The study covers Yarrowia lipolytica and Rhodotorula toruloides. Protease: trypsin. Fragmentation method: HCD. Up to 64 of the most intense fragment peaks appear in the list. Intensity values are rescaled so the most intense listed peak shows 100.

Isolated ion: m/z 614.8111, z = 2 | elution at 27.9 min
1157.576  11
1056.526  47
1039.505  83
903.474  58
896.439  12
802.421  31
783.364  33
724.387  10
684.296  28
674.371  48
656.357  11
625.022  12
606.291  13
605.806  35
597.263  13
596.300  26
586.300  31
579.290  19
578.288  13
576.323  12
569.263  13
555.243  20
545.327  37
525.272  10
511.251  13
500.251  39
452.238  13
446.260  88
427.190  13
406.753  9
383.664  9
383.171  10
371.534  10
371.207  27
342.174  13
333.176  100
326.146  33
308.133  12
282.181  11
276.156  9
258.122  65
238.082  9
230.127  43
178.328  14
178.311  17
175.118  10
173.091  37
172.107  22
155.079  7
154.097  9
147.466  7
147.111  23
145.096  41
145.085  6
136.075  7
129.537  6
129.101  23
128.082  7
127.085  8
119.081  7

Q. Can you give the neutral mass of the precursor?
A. 1227.608 Da; that is (m/z − 1.00728) times 2.

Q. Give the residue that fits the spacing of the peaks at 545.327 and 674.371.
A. That is a gap of 129.044, so it matches glutamate (E) (residue mass 129.043).

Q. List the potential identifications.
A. ATH[Oxidation]TQEVLGEK [90%]

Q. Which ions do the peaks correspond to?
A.
y1-18: 129.10
a2: 145.10
y1: 147.11
b2-18: 155.08
b2: 173.09
y2: 276.16
b3-18: 308.13
b3: 326.15
y3: 333.18
b7-17^2+: 383.66
b4: 427.19
y4: 446.26
y8^2+: 452.24
y5: 545.33
b5: 555.24
y10^2+: 579.29
precursor-18^2+: 605.81
precursor-17^2+: 606.29
y6-18: 656.36
y6: 674.37
b6: 684.30
b7: 783.36
y7: 802.42
b8: 896.44
y8: 903.47
y9-17: 1039.51
y9: 1056.53
y10: 1157.58

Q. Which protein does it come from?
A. 40S ribosomal protein S3 (Rt10032_c19g6211, A0A511KRP3, Rhodotorula toruloides), residues 54 to 64 (shared; other genes: 3).

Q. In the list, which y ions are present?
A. y1, y2, y3, y4, y5, y6, y7, y8, y9 and y10.

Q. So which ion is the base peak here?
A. m/z 333.176 corresponds to y3, i.e. the last 3 residues (GEK), charge 1+.

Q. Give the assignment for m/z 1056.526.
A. The peak at m/z 1056.526 is assigned to y9, which represents the last 9 residues (HTQEVLGEK), charge 1+.